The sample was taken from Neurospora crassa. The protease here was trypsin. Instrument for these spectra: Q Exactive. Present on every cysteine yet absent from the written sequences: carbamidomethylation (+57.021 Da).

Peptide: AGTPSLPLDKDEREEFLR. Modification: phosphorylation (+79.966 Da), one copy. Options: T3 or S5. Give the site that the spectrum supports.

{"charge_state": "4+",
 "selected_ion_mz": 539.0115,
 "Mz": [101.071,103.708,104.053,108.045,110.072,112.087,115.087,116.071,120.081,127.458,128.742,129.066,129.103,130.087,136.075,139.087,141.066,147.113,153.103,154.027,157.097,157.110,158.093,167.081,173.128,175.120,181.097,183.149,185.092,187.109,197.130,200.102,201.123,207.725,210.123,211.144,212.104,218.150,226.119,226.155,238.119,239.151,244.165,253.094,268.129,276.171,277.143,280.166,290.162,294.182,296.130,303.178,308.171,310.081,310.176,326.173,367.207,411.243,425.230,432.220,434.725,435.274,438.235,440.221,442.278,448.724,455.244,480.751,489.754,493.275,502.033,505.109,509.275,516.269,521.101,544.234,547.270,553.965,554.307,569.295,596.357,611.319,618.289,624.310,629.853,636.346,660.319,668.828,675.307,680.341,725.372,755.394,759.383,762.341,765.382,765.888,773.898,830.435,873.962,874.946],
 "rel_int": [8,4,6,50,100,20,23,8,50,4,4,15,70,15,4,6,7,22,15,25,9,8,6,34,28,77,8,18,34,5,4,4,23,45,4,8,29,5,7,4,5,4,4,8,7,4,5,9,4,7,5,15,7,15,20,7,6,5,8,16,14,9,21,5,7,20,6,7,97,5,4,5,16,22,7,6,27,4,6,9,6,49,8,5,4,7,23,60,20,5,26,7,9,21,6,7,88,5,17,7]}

T3 fits b3 at 310.081 and y14 2+ at 873.962; the alternative, S5, fails to. The modified site is T3, giving AGT(ph)PSLPLDKDEREEFLR.

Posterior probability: 0.98
Marked peaks:
ion	m/z
a2	101.071
Imm-R-NH3	112.087
Imm-F	120.081
b2	129.066
PS-CO internal	157.097
y1-H2O	157.110
y1-NH3	158.093
PS-H2O internal	167.081
SL-CO internal	173.128
y1	175.120
LP-CO internal	183.149
PS internal	185.092
SL internal	201.123
LP internal	211.144
b3-H3PO4	212.104
b3	310.081
PLD internal	326.173
y6 2+	425.230
y3	435.274
y7-H2O 2+	480.751
y7 2+	489.754
b6-H3PO4	509.275
y12 3+	516.269
y8 2+	547.270
y13 3+	553.965
PLDKD internal	569.295
y9 2+	611.319
b17 3+	660.319
y10 2+	668.828
y11 2+	725.372
y12-NH3 2+	765.382
y12-NH3 2+ iso1	765.888
y12 2+	773.898
y13 2+	830.435
y14 2+	873.962